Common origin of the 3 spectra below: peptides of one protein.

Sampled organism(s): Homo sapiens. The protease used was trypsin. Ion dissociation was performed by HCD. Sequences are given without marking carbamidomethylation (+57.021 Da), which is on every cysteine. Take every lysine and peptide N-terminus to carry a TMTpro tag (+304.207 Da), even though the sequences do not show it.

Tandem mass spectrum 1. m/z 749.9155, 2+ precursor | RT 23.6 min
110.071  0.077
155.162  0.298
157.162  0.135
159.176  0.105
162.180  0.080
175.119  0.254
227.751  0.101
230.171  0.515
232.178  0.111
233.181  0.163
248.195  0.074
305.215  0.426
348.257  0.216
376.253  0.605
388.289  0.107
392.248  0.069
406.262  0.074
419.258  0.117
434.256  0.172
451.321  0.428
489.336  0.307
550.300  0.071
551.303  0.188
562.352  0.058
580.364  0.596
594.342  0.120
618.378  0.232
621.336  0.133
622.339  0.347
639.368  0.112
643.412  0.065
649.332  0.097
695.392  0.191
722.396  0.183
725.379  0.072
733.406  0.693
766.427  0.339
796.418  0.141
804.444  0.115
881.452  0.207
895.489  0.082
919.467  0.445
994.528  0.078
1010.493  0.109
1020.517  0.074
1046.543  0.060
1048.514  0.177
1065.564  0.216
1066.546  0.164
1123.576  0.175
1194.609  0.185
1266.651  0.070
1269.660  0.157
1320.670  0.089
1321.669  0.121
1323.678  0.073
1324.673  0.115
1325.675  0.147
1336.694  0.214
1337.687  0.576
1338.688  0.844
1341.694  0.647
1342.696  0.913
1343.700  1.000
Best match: ALEDADEK (0.99)
Identified fragments:
451.321	y1+
580.364	y2+
695.392	y3+
766.427	y4+
881.452	y5+
1010.493	y6+
1123.576	y7+
376.253	b1+
489.336	b2+
618.378	b3+
733.406	b4+
804.444	b5+
919.467	b6+
1048.514	b7+
562.352	y2-H2O+
348.257	a1+
1020.517	a7+
305.215	intact tag

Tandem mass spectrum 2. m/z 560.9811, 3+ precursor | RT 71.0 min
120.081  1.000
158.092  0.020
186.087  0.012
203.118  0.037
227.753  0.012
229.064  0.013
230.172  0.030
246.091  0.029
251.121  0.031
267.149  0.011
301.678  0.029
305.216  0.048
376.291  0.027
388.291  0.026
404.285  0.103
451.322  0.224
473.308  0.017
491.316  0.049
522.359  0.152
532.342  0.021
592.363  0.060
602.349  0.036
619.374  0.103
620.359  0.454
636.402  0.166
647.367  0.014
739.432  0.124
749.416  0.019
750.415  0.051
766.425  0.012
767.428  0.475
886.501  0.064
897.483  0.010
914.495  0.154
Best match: VSEFFMNAK (0.99)
Identified fragments:
451.322	y1+
522.359	y2+
636.402	y3+
404.285	b1+
491.316	b2+
620.359	b3+
767.428	b4+
914.495	b5+
619.374	y3-NH3+
750.415	y4-NH3+
897.483	y5-NH3+
473.308	b2-H2O+
602.349	b3-H2O+
749.416	b4-H2O+
376.291	a1+
592.363	a3+
739.432	a4+
886.501	a5+
158.092	internal NA-CO
186.087	internal NA
246.091	internal MN
120.081	immonium F
305.216	intact tag

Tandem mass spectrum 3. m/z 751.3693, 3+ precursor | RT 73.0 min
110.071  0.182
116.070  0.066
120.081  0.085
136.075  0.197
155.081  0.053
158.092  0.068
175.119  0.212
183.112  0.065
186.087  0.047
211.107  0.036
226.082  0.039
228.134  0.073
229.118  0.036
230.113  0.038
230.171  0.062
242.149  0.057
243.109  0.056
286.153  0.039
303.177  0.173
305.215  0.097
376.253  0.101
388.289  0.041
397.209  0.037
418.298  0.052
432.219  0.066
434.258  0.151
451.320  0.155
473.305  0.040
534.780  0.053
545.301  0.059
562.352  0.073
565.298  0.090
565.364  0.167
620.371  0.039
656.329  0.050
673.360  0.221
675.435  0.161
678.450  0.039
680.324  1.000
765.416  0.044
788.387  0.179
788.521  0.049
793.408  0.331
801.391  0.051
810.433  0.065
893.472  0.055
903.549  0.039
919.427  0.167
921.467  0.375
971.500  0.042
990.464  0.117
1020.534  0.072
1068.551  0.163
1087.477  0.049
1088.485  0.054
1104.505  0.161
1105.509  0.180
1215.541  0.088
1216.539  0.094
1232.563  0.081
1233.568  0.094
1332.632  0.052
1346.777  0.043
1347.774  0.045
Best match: EMDLQVQNAMDQLEQR (0.99)
Identified fragments:
175.119	y1+
303.177	y2+
432.219	y3+
545.301	y4+
673.360	y5+
788.387	y6+
919.427	y7+
990.464	y8+
1104.505	y9+
1232.563	y10+
434.258	b1+
565.298	b2+
680.324	b3+
793.408	b4+
921.467	b5+
1020.534	b6+
158.092	y1-NH3+
286.153	y2-NH3+
656.329	y5-NH3+
1087.477	y9-NH3+
1215.541	y10-NH3+
765.416	a4+
893.472	a5+
186.087	internal NA
228.134	internal QV
229.118	internal DL
242.149	internal LQ
243.109	internal QN
305.215	intact tag
1088.485	y9-NH3+ M+1
1105.509	y9+ M+1
1216.539	y10-NH3+ M+1
1233.568	y10+ M+1

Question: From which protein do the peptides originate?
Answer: Inhibitor of growth protein 3 (ING3, Q9NXR8).

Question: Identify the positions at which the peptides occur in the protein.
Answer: EMDLQVQNAMDQLEQR (27-42), VSEFFMNAK (43-51), ALEDADEK (72-79).

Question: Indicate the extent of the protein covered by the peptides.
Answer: Covered: 33 of 418 residues = 8%.